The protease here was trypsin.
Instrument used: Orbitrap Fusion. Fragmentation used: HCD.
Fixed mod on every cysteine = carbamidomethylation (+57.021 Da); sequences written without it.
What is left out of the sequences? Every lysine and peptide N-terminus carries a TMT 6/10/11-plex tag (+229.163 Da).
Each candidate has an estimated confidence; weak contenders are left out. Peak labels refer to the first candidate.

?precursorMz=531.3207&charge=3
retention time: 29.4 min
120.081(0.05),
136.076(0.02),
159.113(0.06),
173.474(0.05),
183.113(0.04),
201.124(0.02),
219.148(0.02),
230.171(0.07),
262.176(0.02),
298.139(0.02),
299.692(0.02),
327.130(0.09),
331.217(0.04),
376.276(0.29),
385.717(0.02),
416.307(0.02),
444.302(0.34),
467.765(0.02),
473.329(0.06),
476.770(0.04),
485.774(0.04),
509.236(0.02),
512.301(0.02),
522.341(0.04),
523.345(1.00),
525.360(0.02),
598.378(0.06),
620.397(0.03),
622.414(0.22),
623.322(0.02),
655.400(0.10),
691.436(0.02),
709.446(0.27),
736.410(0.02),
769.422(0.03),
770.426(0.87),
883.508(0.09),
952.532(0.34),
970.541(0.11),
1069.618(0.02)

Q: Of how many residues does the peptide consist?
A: It contains 11 residues.

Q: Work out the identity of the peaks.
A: 120.081 is F immonium; 183.113 is internal LS-18; 201.124 is internal LS; 230.171 is intact tag; 262.176 is y2^2; 327.130 is internal PGGD; 331.217 is b1; 376.276 is y1; 416.307 is a2; 444.302 is b2; 523.345 is y2; 598.378 is b4; 622.414 is y3; 655.400 is b5; 691.436 is y4-18; 709.446 is y4; 770.426 is b6; 883.508 is b7; 952.532 is b8-18; 970.541 is b8; 1069.618 is b9

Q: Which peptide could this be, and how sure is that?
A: TLPGGDLSVFK 0.99

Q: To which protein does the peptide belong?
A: Chitinase (CHLRE_10g458350v5, A0A2K3DBP7), residues 6048 to 6058.

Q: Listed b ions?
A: b1, b2, b4, b5, b6, b7, b8 and b9.

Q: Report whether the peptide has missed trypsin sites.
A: No site was missed.

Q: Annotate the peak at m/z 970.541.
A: m/z: 970.541 | Ion: b8 | Description: the first 8 residues (TLPGGDLS), charge 1+